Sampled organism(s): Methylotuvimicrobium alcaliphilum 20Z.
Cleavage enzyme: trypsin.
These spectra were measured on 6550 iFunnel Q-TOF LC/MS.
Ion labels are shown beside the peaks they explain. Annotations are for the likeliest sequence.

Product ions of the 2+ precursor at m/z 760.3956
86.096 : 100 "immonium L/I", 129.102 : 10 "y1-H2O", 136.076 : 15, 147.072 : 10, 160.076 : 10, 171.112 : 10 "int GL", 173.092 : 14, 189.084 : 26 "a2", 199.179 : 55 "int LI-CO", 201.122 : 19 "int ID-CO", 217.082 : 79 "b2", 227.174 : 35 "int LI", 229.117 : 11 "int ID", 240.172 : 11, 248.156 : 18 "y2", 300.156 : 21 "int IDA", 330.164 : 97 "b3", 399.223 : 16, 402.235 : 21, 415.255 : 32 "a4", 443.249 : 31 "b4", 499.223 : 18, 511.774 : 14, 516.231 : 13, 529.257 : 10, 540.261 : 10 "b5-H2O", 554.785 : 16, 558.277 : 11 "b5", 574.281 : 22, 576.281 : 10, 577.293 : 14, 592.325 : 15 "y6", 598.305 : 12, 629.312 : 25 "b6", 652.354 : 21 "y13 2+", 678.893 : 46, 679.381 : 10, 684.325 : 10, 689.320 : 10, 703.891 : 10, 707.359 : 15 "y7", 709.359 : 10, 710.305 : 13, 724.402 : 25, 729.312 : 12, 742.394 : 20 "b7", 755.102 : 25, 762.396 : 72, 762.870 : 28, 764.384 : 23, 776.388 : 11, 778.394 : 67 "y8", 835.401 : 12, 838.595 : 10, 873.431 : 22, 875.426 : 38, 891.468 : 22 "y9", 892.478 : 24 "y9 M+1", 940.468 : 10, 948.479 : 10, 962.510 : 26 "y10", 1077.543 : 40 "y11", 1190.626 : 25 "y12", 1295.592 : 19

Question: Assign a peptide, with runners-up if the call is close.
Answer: SELIDAIADSSGLTK (0.99)

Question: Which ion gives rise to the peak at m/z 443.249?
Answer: Ion: b4. m/z: 443.249. Corresponds to the first 4 residues (SELI), charge 1+.

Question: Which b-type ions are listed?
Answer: b2, b3, b4, b5, b6 and b7.

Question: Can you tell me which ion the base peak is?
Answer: The ion observed at m/z 86.096 is immonium L/I. It represents the immonium ion of leucine or isoleucine.

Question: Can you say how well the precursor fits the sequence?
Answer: That is an error of -0.7 ppm, since the calculated m/z is 760.3961.